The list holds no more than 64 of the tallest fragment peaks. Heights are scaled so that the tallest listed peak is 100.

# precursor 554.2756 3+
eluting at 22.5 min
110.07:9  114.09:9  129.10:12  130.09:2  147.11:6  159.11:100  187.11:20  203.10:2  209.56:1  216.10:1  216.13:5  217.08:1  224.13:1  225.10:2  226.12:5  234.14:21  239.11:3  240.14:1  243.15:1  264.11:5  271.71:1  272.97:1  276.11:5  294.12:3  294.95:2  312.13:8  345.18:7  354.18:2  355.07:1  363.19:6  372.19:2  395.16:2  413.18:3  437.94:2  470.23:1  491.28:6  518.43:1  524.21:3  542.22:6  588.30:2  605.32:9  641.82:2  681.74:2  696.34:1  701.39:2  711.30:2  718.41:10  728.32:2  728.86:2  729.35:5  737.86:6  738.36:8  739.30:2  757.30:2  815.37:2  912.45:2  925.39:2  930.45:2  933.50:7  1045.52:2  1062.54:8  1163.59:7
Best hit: SVSSHTESQINKESK, 0.99
Modifications: none; Molecular formula: C67H113N21O28; Matched intensity: 82%; Bonds covered: 10 of 14; Taxon: Homo sapiens; Precursor neutral mass: 1659.805 Da; Stretches of unproven order: S1-V2, S3-H5, S8-Q9
Fragment ions: {"147.11": "y1", "234.14": "y2", "363.19": "y3", "491.28": "y4", "605.32": "y5", "718.41": "y6", "933.50": "y8", "1062.54": "y9", "1163.59": "y10", "737.86": "y13 2+", "187.11": "b2", "728.32": "b7", "129.10": "y1-H2O", "130.09": "y1-NH3", "216.13": "y2-H2O", "345.18": "y3-H2O", "588.30": "y5-NH3", "701.39": "y6-NH3", "1045.52": "y9-NH3", "641.82": "y11-H2O 2+", "728.86": "y13-H2O 2+", "729.35": "y13-NH3 2+", "925.39": "b9-H2O", "159.11": "a2", "216.10": "internal SQ", "225.10": "internal SH", "239.11": "internal HT", "243.15": "internal NK", "294.12": "internal SSH-H2O", "312.13": "internal SSH", "354.18": "internal NKE-H2O", "372.19": "internal NKE", "413.18": "internal SSHT", "110.07": "imm(H)", "738.36": "y13 2+ iso1"}

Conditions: The biological source of the sample is Homo sapiens. Peptides were generated by digestion with trypsin. The peptide ions were fragmented by HCD.